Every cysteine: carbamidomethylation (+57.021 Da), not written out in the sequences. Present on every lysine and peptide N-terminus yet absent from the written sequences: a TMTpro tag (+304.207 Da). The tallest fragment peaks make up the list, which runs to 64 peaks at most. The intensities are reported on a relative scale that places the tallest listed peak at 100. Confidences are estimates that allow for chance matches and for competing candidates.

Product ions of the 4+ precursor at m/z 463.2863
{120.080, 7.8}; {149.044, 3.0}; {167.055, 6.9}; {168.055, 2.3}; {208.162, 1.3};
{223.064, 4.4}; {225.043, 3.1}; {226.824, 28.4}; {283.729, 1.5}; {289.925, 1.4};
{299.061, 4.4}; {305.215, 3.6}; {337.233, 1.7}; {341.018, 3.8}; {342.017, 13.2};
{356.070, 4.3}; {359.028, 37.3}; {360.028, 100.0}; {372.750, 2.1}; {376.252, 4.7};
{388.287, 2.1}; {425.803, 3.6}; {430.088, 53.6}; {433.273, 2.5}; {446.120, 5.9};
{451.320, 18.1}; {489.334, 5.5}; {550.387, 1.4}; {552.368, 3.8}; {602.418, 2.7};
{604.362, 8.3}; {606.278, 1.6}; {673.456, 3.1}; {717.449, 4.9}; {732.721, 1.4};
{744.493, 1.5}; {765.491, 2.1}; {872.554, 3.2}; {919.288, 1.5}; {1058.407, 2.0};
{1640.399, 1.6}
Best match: AILAAAGIAEDVK (probable, 90%)
PTMs: only the fixed ones
Monoisotopic mass: 1849.1170 Da
Matched intensity: 12%
Observed mass: 1849.116 Da
Fragment annotation:
m/z 451.320: y1
m/z 550.387: y2
m/z 376.252: b1
m/z 489.334: b2
m/z 602.418: b3
m/z 673.456: b4
m/z 744.493: b5
m/z 872.554: b7
m/z 305.215: whole tag

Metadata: Proteins were subjected to digestion with trypsin. These spectra were measured on Orbitrap Fusion Lumos.